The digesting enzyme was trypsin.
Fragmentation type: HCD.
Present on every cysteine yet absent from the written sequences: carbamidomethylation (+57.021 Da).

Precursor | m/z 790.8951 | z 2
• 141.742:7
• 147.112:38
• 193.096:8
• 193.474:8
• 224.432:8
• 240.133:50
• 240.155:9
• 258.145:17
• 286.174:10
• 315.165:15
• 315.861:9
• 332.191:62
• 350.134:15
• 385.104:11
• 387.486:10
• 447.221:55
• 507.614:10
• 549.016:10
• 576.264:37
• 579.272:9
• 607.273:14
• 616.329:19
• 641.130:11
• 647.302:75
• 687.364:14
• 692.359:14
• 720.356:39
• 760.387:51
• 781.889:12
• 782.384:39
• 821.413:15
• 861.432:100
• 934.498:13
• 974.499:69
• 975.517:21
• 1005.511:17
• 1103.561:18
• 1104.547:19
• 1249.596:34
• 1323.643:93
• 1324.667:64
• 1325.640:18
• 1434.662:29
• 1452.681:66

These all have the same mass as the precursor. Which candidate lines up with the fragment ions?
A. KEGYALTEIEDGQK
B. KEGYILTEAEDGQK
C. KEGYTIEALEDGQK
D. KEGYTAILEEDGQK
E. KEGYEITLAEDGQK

Answer: E

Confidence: confident
Fragment annotation: 147.112 -> y1, 332.191 -> y3, 447.221 -> y4, 576.264 -> y5, 647.302 -> y6, 760.387 -> y7, 861.432 -> y8, 974.499 -> y9, 1103.561 -> y10, 1323.643 -> y12, 1452.681 -> y13, 258.145 -> b2, 315.165 -> b3, 607.273 -> b5, 720.356 -> b6, 821.413 -> b7, 934.498 -> b8, 1005.511 -> b9, 1249.596 -> b11, 1434.662 -> b13, 240.133 -> b2-18, 692.359 -> a6, 781.889 -> precursor-18^2+, 782.384 -> precursor-17^2+, 286.174 -> int TLA, 350.134 -> int EGY